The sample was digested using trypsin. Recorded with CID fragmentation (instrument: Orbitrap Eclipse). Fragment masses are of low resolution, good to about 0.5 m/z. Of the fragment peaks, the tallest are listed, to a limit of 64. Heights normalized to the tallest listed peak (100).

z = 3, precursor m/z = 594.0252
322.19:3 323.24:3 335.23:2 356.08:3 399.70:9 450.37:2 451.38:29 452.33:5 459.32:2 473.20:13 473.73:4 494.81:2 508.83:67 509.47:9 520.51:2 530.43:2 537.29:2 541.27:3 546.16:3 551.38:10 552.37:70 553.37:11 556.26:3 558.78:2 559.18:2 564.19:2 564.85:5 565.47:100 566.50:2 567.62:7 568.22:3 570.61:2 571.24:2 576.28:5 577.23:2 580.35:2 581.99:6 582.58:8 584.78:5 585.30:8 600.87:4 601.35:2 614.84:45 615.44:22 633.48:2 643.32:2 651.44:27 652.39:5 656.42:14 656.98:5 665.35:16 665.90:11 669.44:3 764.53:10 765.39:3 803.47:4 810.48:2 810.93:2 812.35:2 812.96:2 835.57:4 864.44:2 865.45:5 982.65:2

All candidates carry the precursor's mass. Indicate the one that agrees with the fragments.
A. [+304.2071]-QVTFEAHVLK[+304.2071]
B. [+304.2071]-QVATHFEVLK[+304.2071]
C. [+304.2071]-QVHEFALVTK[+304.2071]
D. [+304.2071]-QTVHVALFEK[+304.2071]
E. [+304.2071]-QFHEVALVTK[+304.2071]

The answer is [+304.2071]-QVHEFALVTK[+304.2071], option C. In terms of matched b and y ions, the counts are 5 for A, 5 for B, 15 for C, 5 for D and 12 for E.

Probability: 0.99
Annotated peaks: 565.47 (b7++), 552.37 (y2), 508.83 (b6++), 614.84 (b8++), 451.38 (y1), 651.44 (y3), 665.35 (b9++), 656.42 (b9-H2O++), 473.20 (b5++), 553.37 (y2 M+1), 764.53 (y4), 399.70 (b4++), 452.33 (y1 M+1), 835.57 (y5), 669.44 (b3), 765.39 (y4 M+1), 982.65 (y6)